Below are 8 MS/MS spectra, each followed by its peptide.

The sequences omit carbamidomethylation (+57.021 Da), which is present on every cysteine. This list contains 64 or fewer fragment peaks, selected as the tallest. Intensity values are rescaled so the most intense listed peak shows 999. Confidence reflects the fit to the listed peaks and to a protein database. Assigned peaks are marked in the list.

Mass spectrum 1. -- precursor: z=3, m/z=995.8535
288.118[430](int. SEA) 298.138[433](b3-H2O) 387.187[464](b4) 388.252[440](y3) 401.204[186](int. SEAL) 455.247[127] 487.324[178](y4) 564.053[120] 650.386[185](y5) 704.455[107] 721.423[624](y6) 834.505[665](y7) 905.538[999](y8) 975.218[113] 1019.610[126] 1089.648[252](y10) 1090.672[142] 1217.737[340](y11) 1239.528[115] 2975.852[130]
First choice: VSEALEEVATEHGTESVQAIALAYVLQK
Assignment confidence: 90%
Modifications: none | Chemical formula: C131H213N33O46 | Cleavages seen: 9 of 27 | Neutral mass: 2984.539 Da

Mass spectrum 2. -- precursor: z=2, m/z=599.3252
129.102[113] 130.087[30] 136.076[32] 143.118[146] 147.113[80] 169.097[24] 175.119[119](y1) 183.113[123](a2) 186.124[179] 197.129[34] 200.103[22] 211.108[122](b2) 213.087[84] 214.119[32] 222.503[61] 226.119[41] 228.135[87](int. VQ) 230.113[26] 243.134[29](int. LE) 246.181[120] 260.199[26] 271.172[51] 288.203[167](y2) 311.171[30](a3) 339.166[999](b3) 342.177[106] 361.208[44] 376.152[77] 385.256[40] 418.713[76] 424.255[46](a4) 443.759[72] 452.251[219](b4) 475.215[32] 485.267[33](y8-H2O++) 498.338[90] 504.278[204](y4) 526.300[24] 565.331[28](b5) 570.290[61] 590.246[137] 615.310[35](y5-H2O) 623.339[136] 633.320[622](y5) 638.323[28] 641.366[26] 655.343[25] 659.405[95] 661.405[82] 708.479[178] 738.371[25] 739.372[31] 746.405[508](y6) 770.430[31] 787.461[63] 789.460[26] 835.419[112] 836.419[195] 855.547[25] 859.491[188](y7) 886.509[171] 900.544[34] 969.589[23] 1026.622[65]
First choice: [Gln->pyro-Glu]-QVQLLESEIR
Assignment confidence: 99%
Modifications: cyclisation to pyroglutamate on the N-terminus | Chemical formula: C52H88N14O18 | Cleavages seen: 7 of 9 | Neutral mass: 1196.636 Da

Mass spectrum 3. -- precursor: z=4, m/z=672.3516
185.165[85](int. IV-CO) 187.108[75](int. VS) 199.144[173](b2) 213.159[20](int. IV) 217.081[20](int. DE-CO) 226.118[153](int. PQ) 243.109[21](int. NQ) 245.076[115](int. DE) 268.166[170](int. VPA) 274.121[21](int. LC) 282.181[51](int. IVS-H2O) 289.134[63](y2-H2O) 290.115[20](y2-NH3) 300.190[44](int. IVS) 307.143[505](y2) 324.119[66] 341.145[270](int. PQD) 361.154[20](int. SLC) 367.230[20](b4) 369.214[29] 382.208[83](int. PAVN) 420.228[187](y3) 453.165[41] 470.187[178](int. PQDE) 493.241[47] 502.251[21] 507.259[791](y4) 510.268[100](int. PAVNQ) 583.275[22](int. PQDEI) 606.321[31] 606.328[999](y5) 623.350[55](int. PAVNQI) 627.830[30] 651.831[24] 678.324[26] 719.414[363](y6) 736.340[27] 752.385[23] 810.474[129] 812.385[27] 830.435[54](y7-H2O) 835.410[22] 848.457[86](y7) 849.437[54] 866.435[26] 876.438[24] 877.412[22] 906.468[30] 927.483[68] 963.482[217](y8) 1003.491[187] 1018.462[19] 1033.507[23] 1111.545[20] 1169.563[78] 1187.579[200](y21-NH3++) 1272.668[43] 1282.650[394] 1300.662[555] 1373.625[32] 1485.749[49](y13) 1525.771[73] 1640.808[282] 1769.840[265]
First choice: VVPAVNQIENHPSLPQDEIVSLCK
Assignment confidence: 90%
Modifications: only the fixed ones | Chemical formula: C117H192N32O38S | Cleavages seen: 10 of 23 | Neutral mass: 2685.377 Da

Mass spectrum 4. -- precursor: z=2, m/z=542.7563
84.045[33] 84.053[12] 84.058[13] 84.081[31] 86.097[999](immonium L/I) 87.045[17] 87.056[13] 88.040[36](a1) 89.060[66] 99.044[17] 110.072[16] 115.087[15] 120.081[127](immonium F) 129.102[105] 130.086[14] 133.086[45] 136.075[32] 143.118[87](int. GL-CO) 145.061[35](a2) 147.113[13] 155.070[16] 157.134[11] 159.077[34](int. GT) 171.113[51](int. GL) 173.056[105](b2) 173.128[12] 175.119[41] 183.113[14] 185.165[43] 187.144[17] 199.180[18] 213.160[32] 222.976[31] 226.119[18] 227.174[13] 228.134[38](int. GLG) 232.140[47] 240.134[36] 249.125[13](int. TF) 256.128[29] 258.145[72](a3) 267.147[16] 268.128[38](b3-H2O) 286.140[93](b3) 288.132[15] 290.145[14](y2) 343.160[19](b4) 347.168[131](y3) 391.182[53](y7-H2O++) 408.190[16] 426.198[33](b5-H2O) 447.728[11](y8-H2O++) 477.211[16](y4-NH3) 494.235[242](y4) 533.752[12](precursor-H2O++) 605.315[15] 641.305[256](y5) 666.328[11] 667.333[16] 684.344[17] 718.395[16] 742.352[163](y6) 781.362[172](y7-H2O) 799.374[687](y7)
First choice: DGLGTFFGRD
Assignment confidence: 99%
Modifications: none | Chemical formula: C48H69N13O16 | Cleavages seen: 7 of 9 | Neutral mass: 1083.498 Da

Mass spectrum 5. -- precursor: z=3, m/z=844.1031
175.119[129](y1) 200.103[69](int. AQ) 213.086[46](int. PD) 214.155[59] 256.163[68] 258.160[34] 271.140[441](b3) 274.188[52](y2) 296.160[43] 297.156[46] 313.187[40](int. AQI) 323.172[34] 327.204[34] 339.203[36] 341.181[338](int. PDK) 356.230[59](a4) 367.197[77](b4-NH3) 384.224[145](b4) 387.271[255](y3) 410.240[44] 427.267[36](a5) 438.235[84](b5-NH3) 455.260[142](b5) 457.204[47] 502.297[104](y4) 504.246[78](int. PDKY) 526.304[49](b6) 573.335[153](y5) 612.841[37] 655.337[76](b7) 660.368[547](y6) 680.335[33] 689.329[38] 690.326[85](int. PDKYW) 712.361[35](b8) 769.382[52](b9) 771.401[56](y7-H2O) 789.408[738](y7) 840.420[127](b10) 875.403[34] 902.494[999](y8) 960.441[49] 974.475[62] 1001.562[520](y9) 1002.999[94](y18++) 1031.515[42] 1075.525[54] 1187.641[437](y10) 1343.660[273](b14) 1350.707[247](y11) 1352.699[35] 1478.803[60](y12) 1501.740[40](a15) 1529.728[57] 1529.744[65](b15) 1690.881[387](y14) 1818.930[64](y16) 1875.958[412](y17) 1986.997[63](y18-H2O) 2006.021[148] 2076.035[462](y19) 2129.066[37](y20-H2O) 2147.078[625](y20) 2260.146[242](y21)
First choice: AAQIAAEGGAPDKYWVLESADIVR
Assignment confidence: 99%
Modifications: none | Chemical formula: C113H176N30O36 | Cleavages seen: 20 of 23 | Neutral mass: 2529.287 Da

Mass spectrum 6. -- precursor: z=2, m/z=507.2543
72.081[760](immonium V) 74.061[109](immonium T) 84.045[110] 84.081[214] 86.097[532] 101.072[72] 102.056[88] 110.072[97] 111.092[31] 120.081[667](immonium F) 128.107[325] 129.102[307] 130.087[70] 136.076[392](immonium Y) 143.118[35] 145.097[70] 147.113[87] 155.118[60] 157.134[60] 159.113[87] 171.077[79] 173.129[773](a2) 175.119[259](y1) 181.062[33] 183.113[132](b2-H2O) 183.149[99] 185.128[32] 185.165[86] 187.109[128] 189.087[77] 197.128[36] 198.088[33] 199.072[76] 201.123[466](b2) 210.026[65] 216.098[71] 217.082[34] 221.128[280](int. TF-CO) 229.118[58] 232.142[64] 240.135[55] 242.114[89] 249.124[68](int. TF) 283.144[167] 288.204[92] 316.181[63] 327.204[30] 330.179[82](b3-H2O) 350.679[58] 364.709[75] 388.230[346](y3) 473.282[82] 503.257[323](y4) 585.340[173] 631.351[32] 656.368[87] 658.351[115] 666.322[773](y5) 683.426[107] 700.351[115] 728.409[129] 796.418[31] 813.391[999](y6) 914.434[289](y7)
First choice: VTFYDNVR
Assignment confidence: 99%
Modifications: none | Chemical formula: C46H68N12O14 | Cleavages seen: 6 of 7 | Neutral mass: 1012.494 Da

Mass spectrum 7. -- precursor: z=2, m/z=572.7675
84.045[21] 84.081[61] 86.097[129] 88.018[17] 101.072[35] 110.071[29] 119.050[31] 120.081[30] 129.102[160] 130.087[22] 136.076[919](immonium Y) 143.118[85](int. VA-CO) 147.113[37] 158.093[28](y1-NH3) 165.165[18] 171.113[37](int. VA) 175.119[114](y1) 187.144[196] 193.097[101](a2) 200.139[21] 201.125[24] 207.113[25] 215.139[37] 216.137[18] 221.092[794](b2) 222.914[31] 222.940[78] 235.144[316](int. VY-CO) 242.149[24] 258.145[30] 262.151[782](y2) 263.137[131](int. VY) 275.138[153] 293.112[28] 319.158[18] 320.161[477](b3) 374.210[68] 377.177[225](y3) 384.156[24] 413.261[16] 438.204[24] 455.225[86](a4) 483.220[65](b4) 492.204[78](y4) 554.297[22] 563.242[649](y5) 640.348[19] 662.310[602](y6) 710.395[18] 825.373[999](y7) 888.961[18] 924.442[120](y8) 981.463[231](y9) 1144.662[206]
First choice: YGVYVADDSR
Assignment confidence: 99%
Modifications: none | Chemical formula: C50H73N13O18 | Cleavages seen: 9 of 9 | Neutral mass: 1143.520 Da

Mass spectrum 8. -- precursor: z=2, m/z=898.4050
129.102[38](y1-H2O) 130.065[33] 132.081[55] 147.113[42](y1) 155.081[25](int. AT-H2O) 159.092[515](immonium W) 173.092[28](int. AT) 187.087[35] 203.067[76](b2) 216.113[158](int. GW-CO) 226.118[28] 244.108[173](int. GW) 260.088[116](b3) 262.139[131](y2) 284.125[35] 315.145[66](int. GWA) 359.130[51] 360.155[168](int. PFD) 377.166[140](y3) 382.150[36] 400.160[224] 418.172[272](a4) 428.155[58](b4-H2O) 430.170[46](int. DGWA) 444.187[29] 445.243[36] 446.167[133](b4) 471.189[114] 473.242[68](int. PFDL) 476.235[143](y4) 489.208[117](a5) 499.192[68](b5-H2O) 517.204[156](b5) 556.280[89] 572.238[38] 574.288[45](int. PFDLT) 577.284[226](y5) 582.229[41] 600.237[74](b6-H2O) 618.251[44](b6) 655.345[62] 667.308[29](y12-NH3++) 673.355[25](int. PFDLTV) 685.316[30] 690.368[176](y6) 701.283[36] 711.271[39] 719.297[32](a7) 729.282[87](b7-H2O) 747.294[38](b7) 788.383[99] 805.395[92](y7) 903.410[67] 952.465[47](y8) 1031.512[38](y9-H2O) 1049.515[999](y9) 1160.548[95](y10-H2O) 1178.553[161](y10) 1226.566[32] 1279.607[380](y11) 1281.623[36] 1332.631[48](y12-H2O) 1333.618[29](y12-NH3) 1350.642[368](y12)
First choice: SDGWATEPFDLTVDDK
Assignment confidence: 99%
Modifications: none | Chemical formula: C79H114N18O30 | Cleavages seen: 14 of 15 | Neutral mass: 1794.795 Da

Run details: Sampled organism(s): Verticillium dahliae JR2. The study tests whether the clock proteins Frq and Frh of the plant pathogenic fungus Verticillium dahliae form a complex, and whether this depends on arginine 806 of Frh. GFP pull-downs from strains expressing Frh-GFP or Frh(R806H)-GFP were compared with a wild-type control carrying free GFP, in three biological replicates. Enzyme used for proteolysis: trypsin. For these measurements the instrument was Q Exactive HF. Note that fragments of known charge are reported as if singly charged.